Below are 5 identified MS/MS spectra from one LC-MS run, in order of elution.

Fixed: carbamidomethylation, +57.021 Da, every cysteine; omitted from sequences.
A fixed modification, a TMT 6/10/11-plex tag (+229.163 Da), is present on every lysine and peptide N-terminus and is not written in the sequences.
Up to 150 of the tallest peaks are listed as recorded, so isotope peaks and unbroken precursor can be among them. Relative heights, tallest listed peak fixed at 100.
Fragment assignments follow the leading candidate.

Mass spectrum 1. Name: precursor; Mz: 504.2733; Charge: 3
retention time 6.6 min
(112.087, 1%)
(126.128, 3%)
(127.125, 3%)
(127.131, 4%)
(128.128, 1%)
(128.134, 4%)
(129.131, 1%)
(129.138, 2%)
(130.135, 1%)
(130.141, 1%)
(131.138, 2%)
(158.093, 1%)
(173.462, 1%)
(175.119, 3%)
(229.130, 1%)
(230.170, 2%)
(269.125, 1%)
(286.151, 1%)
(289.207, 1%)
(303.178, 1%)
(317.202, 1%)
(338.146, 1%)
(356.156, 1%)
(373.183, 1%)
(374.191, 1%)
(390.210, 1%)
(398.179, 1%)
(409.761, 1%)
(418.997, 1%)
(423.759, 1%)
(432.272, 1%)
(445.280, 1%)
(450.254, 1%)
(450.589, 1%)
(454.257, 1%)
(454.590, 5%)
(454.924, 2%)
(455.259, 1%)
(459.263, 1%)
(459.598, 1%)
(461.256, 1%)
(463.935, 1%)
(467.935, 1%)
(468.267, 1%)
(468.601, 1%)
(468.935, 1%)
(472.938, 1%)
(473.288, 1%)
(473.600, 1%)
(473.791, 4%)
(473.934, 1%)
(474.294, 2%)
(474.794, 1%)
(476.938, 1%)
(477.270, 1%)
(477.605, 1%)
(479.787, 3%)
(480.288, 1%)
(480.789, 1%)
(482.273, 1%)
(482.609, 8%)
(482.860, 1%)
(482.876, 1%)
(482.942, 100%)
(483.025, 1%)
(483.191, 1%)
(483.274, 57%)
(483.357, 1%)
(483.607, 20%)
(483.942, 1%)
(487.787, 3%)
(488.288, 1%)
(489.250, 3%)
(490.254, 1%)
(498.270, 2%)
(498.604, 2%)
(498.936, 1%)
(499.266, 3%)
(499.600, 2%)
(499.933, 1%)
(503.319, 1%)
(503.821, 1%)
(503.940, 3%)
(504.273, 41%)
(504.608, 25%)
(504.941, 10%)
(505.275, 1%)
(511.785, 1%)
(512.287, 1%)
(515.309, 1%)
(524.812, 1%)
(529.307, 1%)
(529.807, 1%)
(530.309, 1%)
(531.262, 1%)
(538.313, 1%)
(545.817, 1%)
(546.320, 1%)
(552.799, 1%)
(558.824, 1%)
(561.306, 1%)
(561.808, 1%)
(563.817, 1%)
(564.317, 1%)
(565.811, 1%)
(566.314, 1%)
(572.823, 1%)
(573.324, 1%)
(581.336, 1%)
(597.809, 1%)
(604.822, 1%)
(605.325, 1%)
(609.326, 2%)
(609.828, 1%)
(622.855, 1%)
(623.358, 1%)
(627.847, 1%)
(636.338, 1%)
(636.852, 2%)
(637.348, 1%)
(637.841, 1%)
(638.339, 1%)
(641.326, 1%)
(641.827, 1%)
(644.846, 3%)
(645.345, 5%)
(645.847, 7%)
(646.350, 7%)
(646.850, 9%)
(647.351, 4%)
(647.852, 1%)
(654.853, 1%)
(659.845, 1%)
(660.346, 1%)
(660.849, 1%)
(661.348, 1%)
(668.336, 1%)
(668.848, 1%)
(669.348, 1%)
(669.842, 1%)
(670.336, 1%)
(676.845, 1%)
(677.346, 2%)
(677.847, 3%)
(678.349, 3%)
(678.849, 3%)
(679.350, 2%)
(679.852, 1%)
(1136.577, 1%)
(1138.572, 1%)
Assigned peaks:
y1 +R: 175.119
y2 +Q: 303.178
y3 +S: 390.210
y4^2+ +M(ox): 269.125
y6^2+ +KQ: 511.785
y8^2+ +GD: 597.809
b1 +S: 317.202
b3 +GD: 489.250
b4^2+ +K: 423.759
b5^2+ +Q: 487.787
b6^2+ +M(ox): 561.306
b7^2+ +S: 604.822
b8^2+ +Q: 668.848
y1-NH3: 158.093
y2-NH3: 286.151
y3-NH3: 373.183
y6-CH4SO^2+: 479.787
y8-CH4SO^2+: 565.811
b8-H2O^2+: 659.845
a1: 289.207
a3: 461.256
precursor-CH4SO^3+: 482.942
precursor-H2O^3+: 498.270
precursor^3+: 504.273
imm R-NH3: 112.087
intact tag: 230.170
reporter: 126.128
reporter: 127.125
reporter: 127.131
reporter: 128.128
reporter: 128.134
reporter: 129.131
reporter: 129.138
reporter: 130.135
reporter: 130.141
reporter: 131.138
y3-NH3 M+1: 374.191
y6-CH4SO^2+ M+1: 480.288
y6-CH4SO^2+ M+2: 480.789
precursor-CH4SO^3+ M+1: 483.274
precursor-CH4SO^3+ M+2: 483.607
precursor-CH4SO^3+ M+3: 483.942
b5^2+ M+1: 488.288
b3 M+1: 490.254
precursor-H2O^3+ M+1: 498.604
precursor-H2O^3+ M+2: 498.936
precursor^3+ M+1: 504.608
precursor^3+ M+2: 504.941
precursor^3+ M+3: 505.275
y6^2+ M+1: 512.287
b6^2+ M+1: 561.808
y8-CH4SO^2+ M+1: 566.314
b7^2+ M+1: 605.325
b8-H2O^2+ M+1: 660.346
b8-H2O^2+ M+2: 660.849
b8-H2O^2+ M+3: 661.348
b8^2+ M+1: 669.348
Suggested sequence: SGDKQM(ox)SQR (fairly confident)
Molecular formula: C55[13C]8H109N17[15N]2O21S | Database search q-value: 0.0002

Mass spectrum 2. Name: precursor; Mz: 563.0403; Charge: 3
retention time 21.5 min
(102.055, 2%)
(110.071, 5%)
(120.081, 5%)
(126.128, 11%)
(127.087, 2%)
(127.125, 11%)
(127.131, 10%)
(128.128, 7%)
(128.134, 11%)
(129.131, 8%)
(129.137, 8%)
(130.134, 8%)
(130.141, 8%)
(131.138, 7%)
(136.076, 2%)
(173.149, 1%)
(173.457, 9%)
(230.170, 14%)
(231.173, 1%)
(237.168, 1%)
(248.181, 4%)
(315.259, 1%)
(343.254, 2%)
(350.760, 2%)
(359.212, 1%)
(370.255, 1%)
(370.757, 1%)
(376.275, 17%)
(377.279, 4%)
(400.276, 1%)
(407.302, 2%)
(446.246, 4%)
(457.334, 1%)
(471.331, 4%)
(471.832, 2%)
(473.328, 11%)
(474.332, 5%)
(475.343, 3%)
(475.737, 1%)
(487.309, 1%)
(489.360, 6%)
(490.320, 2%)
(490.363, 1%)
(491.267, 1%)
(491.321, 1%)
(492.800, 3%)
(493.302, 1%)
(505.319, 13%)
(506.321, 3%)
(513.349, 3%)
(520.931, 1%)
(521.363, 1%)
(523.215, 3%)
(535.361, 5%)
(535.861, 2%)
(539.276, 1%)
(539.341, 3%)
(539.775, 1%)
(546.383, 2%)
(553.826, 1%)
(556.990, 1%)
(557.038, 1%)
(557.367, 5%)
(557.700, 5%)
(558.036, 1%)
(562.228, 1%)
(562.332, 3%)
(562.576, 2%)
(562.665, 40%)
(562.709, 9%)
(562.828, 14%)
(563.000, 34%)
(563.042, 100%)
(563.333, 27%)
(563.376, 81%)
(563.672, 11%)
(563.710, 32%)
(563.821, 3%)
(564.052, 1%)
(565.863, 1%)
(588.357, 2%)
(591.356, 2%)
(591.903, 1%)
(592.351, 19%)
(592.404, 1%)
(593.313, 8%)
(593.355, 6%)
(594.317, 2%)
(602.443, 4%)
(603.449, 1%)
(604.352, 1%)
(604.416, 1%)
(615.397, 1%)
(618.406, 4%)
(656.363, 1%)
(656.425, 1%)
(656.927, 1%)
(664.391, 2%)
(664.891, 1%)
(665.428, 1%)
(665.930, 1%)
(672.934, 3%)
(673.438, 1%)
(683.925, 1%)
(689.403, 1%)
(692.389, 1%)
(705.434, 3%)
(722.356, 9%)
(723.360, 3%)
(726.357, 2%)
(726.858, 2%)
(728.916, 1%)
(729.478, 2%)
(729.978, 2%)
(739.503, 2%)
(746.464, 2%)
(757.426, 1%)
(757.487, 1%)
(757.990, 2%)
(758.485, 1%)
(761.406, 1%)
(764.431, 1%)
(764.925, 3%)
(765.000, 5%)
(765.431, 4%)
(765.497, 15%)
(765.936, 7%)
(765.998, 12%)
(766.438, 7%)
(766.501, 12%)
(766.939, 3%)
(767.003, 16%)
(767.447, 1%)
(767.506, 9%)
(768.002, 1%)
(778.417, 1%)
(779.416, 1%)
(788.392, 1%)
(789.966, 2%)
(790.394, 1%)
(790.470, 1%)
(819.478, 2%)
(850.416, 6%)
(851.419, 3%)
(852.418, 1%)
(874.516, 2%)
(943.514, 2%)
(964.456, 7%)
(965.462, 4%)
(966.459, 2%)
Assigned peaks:
y1 +K: 376.275
y2 +E: 505.319
y3 +I: 618.406
y4 +Q: 746.464
y5 +Q: 874.516
y7^2+ +KI: 672.934
b1 +I: 343.254
b2^2+ +K: 350.760
b3^2+ +I: 407.302
b4^2+ +Q: 471.331
b5^2+ +Q: 535.361
b6^2+ +I: 591.903
b7^2+ +E: 656.425
y2-H2O: 487.309
a1: 315.259
precursor-H2O^3+: 557.038
precursor-NH3^3+: 557.367
precursor^3+: 563.042
imm E: 102.055
intact tag: 230.170
reporter: 126.128
reporter: 127.125
reporter: 127.131
reporter: 128.128
reporter: 128.134
reporter: 129.131
reporter: 129.137
reporter: 130.134
reporter: 130.141
reporter: 131.138
intact tag M+1: 231.173
y1 M+1: 377.279
b4^2+ M+1: 471.832
y2 M+1: 506.321
b5^2+ M+1: 535.861
precursor-NH3^3+ M+1: 557.700
precursor-NH3^3+ M+2: 558.036
precursor^3+ M+1: 563.376
precursor^3+ M+2: 563.710
b6^2+ M+1: 592.404
b7^2+ M+1: 656.927
y7^2+ M+1: 673.438
Suggested sequence: IKIQQIEK (confident)
Molecular formula: C69[13C]12H142N15[15N]3O19 | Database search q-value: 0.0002

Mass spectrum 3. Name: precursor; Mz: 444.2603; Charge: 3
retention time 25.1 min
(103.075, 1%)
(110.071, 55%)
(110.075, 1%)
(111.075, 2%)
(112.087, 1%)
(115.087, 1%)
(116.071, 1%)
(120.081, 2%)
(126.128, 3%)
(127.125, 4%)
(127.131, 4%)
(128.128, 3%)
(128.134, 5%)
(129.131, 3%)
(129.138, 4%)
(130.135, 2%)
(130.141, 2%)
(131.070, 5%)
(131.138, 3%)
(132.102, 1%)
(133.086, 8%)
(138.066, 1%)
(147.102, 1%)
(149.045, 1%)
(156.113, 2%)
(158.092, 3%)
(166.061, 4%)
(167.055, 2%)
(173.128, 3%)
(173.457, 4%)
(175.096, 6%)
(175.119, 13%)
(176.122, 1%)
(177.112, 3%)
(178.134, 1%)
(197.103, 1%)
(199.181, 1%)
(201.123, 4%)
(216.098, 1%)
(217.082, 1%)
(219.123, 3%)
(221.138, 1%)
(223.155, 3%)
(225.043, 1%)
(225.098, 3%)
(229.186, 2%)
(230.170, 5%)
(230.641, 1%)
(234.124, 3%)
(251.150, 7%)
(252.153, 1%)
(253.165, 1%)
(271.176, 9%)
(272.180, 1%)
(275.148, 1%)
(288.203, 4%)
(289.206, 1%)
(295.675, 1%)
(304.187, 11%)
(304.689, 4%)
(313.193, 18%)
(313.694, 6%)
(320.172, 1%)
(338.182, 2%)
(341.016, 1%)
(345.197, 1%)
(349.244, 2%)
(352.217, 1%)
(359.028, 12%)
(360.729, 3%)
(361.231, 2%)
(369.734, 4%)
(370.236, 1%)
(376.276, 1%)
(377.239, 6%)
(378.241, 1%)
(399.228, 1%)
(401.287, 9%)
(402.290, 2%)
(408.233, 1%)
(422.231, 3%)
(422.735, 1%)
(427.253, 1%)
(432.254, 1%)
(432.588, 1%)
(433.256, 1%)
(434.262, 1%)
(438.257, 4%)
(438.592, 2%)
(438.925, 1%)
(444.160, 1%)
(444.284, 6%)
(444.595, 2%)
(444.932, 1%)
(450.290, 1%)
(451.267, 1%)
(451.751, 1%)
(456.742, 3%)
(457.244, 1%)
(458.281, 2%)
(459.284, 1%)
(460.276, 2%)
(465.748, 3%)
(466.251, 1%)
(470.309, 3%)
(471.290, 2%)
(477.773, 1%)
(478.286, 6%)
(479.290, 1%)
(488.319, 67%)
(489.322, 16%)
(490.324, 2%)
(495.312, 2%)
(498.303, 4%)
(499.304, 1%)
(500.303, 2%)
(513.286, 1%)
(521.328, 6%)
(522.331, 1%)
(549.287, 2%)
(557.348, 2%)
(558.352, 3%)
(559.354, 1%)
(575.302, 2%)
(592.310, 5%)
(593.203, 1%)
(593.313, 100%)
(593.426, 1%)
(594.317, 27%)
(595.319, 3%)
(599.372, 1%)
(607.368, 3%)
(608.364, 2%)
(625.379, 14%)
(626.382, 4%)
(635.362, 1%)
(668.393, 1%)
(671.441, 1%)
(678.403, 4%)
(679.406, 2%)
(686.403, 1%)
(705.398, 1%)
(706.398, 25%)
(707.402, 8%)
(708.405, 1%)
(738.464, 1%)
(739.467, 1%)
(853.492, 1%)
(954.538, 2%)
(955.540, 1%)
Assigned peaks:
y1 +R: 175.119
y2 +I: 288.203
y3 +I: 401.287
y4 +S: 488.319
y5 +H: 625.379
y5^2+: 313.193
y6 +L: 738.464
y6^2+: 369.734
y7 +D: 853.492
y7^2+: 427.253
y8 +T: 954.538
y8^2+: 477.773
b1 +F: 377.239
b2 +T: 478.286
b3 +D: 593.313
b4 +L: 706.398
b5^2+ +H: 422.231
b6^2+ +S: 465.748
y1-NH3: 158.092
y2-NH3: 271.176
y4-H2O: 470.309
y4-NH3: 471.290
y5-H2O: 607.368
y5-H2O^2+: 304.187
y6-H2O^2+: 360.729
b2-H2O: 460.276
b3-H2O: 575.302
b6-H2O^2+: 456.742
b7-H2O^2+: 513.286
a1: 349.244
a2: 450.290
a4: 678.403
precursor-H2O^3+: 438.257
internal-SI-CO: 173.128
internal-HS-CO: 197.103
internal-SI: 201.123
internal-TD: 217.082
internal-LH-CO: 223.155
internal-HS: 225.098
internal-LH: 251.150
internal-LHS-H2O: 320.172
internal-LHS: 338.182
internal-LHSI: 451.267
imm H: 110.071
imm R-NH3: 112.087
imm F: 120.081
intact tag: 230.170
reporter: 126.128
reporter: 127.125
reporter: 127.131
reporter: 128.128
reporter: 128.134
reporter: 129.131
reporter: 129.138
reporter: 130.135
reporter: 130.141
reporter: 131.138
imm H M+1: 111.075
y1 M+1: 176.122
internal-LH M+1: 252.153
y2-NH3 M+1: 272.180
y2 M+1: 289.206
y5-H2O^2+ M+1: 304.689
y5^2+ M+1: 313.694
y6-H2O^2+ M+1: 361.231
y6^2+ M+1: 370.236
b1 M+1: 378.241
y3 M+1: 402.290
b5^2+ M+1: 422.735
precursor-H2O^3+ M+1: 438.592
precursor-H2O^3+ M+2: 438.925
b6-H2O^2+ M+1: 457.244
b6^2+ M+1: 466.251
b2 M+1: 479.290
y4 M+1: 489.322
y4 M+2: 490.324
b3 M+1: 594.317
b3 M+2: 595.319
y5 M+1: 626.382
a4 M+1: 679.406
b4 M+1: 707.402
b4 M+2: 708.405
y6 M+1: 739.467
y8 M+1: 955.540
Suggested sequence: FTDLHSIIR (confident)
Molecular formula: C58[13C]4H100N15[15N]O16 | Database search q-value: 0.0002

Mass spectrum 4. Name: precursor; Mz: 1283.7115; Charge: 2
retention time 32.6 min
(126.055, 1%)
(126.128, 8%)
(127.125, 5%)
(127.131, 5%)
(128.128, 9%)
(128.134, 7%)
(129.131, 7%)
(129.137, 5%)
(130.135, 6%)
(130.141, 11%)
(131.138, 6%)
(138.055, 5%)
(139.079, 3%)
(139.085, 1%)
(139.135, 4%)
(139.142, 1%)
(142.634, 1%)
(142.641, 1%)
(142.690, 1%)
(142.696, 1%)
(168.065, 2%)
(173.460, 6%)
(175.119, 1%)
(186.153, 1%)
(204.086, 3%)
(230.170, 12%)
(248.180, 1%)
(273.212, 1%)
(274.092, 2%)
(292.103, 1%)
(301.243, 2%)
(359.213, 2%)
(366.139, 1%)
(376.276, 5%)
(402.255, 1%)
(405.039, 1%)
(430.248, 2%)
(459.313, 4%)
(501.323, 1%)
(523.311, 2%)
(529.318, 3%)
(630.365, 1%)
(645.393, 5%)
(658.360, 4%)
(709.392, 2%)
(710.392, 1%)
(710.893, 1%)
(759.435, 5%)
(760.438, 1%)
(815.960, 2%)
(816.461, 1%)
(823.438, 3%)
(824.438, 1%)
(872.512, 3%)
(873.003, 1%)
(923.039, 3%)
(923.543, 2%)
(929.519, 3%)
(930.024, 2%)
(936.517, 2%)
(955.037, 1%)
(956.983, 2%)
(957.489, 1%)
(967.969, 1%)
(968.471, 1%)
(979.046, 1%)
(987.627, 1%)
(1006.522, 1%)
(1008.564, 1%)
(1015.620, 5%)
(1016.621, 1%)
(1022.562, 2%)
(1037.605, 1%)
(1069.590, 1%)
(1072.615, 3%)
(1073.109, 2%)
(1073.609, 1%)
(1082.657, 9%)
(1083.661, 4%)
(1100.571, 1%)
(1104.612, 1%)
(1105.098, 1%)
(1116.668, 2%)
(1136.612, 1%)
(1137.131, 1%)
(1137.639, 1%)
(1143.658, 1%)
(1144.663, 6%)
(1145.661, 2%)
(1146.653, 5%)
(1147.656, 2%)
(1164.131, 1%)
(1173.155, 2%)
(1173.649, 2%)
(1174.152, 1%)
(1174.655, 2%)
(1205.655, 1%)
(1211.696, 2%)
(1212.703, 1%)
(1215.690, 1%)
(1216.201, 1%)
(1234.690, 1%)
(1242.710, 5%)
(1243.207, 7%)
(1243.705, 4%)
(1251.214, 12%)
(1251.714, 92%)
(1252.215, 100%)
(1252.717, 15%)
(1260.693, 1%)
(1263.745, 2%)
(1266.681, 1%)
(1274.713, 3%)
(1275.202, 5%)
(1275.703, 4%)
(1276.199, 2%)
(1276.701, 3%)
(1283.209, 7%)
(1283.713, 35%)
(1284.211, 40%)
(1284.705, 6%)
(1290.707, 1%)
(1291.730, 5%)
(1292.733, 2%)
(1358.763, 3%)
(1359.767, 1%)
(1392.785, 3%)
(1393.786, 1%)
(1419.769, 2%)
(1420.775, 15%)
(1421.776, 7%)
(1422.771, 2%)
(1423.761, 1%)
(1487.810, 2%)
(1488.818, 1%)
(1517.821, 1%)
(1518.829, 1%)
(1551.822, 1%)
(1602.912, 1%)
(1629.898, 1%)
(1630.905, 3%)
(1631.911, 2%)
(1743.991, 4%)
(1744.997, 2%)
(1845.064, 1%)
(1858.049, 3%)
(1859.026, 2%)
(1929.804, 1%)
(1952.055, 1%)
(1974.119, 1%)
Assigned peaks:
y1 +K: 376.276
y2 +M(ox): 523.311
y3 +W: 709.392
y4 +N: 823.438
y5 +L: 936.517
y7 +PL: 1146.653
y10 +EFE: 1551.822
y11^2+ +K: 955.037
y14^2+ +AVE: 1104.612
b1 +E: 359.213
b2 +A: 430.248
b3 +V: 529.318
b4 +E: 658.360
b5 +K: 1015.620
b6 +E: 1144.663
b7 +F: 1291.730
b8 +E: 1420.775
b8^2+: 710.893
b9 +P: 1517.821
b10 +L: 1630.905
b10^2+: 815.960
b11 +L: 1743.991
b12 +N: 1858.049
b12^2+: 929.519
b13^2+ +W: 1022.562
y2-CH4SO: 459.313
y3-CH4SO: 645.393
y4-CH4SO: 759.435
y7-CH4SO: 1082.657
y8-CH4SO: 1211.696
y9-CH4SO: 1358.763
y10-CH4SO: 1487.810
y11-CH4SO: 1845.064
y11-CH4SO^2+: 923.039
y12-CH4SO: 1974.119
y14-CH4SO^2+: 1072.615
a2: 402.255
a3: 501.323
a4: 630.365
a5: 987.627
a6: 1116.668
a8: 1392.785
a10: 1602.912
precursor-CH4SO^2+: 1251.714
precursor-H2O^2+: 1274.713
precursor-NH3^2+: 1275.202
precursor^2+: 1283.713
intact tag: 230.170
reporter: 126.128
reporter: 127.125
reporter: 127.131
reporter: 128.128
reporter: 128.134
reporter: 129.131
reporter: 129.137
reporter: 130.135
reporter: 130.141
reporter: 131.138
y3 M+1: 710.392
y4-CH4SO M+1: 760.438
b10^2+ M+1: 816.461
y4 M+1: 824.438
y11-CH4SO^2+ M+1: 923.543
b12^2+ M+1: 930.024
b5 M+1: 1016.621
y14-CH4SO^2+ M+1: 1073.109
y14-CH4SO^2+ M+2: 1073.609
y7-CH4SO M+1: 1083.661
b6 M+1: 1145.661
y7 M+1: 1147.656
y8-CH4SO M+1: 1212.703
precursor-CH4SO^2+ M+1: 1252.215
precursor-CH4SO^2+ M+2: 1252.717
precursor-NH3^2+ M+1: 1275.703
precursor-NH3^2+ M+2: 1276.199
precursor-NH3^2+ M+3: 1276.701
precursor^2+ M+1: 1284.211
precursor^2+ M+2: 1284.705
b7 M+1: 1292.733
y9-CH4SO M+1: 1359.767
a8 M+1: 1393.786
b8 M+1: 1421.776
b8 M+2: 1422.771
y10-CH4SO M+1: 1488.818
b9 M+1: 1518.829
b10 M+1: 1631.911
b11 M+1: 1744.997
Suggested sequence: EAVEKEFEPLLNWM(ox)K (confident)
Molecular formula: C110[13C]12H191N22[15N]3O32S | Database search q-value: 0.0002

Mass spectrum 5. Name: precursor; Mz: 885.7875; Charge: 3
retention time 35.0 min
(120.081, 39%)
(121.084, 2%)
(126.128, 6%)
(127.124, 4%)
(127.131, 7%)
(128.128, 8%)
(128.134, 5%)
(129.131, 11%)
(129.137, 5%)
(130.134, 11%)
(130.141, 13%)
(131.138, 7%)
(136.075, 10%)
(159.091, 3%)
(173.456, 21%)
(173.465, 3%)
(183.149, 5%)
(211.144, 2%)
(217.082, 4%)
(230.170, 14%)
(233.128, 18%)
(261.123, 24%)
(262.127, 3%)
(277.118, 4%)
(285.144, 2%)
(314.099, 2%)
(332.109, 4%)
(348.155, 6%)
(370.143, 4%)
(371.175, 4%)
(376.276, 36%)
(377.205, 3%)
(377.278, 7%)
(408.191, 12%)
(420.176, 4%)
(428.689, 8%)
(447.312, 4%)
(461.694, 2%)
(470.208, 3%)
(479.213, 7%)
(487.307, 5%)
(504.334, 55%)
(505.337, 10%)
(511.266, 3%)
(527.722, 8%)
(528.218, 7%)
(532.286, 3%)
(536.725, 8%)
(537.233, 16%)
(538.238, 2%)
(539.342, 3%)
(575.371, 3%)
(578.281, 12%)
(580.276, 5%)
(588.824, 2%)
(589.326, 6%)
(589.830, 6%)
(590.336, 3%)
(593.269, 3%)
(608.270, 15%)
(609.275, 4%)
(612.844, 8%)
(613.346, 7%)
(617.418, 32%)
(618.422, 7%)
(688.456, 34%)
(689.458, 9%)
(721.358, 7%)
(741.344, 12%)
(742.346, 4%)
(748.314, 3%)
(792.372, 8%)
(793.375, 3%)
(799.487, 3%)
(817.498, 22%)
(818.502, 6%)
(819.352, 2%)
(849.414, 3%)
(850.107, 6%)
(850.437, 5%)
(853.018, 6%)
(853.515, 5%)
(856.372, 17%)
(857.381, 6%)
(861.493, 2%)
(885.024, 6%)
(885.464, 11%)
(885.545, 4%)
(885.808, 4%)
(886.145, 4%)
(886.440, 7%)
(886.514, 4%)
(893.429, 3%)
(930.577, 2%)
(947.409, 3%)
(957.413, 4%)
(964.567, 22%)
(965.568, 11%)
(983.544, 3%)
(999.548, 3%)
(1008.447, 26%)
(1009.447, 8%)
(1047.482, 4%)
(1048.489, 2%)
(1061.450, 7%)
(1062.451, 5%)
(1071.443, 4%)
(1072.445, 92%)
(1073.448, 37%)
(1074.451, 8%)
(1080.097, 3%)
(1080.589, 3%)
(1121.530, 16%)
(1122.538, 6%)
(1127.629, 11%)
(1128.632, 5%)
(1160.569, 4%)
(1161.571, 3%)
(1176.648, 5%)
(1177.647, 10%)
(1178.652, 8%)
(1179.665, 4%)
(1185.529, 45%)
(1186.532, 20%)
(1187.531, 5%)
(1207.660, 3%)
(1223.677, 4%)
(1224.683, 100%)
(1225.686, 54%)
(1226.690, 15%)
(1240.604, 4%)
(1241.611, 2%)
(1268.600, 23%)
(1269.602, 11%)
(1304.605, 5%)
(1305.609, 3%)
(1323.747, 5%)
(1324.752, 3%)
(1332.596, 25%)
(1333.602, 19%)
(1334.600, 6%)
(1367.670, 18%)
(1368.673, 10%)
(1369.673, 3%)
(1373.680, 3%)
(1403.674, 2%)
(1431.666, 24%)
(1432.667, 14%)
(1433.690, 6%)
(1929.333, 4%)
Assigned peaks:
y1 +K: 376.276
y2 +Q: 504.334
y3 +I: 617.418
y4 +A: 688.456
y5 +E: 817.498
y6 +F: 964.567
y7 +Y: 1127.629
y8 +P: 1224.683
y8^2+: 612.844
y9 +V: 1323.747
b1 +M(ox): 377.205
b3 +SN: 578.281
b4 +Y: 741.344
b5 +D: 856.372
b6 +T: 957.413
b7 +D: 1072.445
b8 +L: 1185.529
b9 +F: 1332.596
b10 +V: 1431.666
y2-NH3: 487.307
y5-H2O: 799.487
y8-NH3: 1207.660
b5-CH4SO: 792.372
b7-CH4SO: 1008.447
b8-CH4SO: 1121.530
b9-CH4SO: 1268.600
b10-CH4SO: 1367.670
a9: 1304.605
a10: 1403.674
internal-DT: 217.082
internal-PY-CO: 233.128
internal-PY: 261.123
internal-FE: 277.118
internal-DTD-H2O: 314.099
internal-DTD: 332.109
internal-FEA: 348.155
internal-PYF: 408.191
internal-PYFE: 537.233
internal-PYFEA: 608.270
internal-PYFEAI: 721.358
imm F: 120.081
imm Y: 136.075
intact tag: 230.170
reporter: 126.128
reporter: 127.124
reporter: 127.131
reporter: 128.128
reporter: 128.134
reporter: 129.131
reporter: 129.137
reporter: 130.134
reporter: 130.141
reporter: 131.138
imm F M+1: 121.084
internal-PY M+1: 262.127
y1 M+1: 377.278
y2 M+1: 505.337
internal-PYFE M+1: 538.238
internal-PYFEA M+1: 609.275
y8^2+ M+1: 613.346
y3 M+1: 618.422
y4 M+1: 689.458
b4 M+1: 742.346
b5-CH4SO M+1: 793.375
y5 M+1: 818.502
b5 M+1: 857.381
y6 M+1: 965.568
b7-CH4SO M+1: 1009.447
b7 M+1: 1073.448
b7 M+2: 1074.451
b8-CH4SO M+1: 1122.538
y7 M+1: 1128.632
b8 M+1: 1186.532
b8 M+2: 1187.531
y8 M+1: 1225.686
y8 M+2: 1226.690
b9-CH4SO M+1: 1269.602
a9 M+1: 1305.609
y9 M+1: 1324.752
b9 M+1: 1333.602
b9 M+2: 1334.600
b10-CH4SO M+1: 1368.673
b10-CH4SO M+2: 1369.673
b10 M+1: 1432.667
Suggested sequence: M(ox)SNYDTDLFVPYFEAIQK (confident)
Molecular formula: C117[13C]8H185N23[15N]2O36S | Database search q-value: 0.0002

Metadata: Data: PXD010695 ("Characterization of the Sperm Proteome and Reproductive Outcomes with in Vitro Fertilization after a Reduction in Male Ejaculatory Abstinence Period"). Species sampled: Homo sapiens. The protease here was trypsin. Fragment spectra were generated by HCD and measured on Orbitrap Fusion.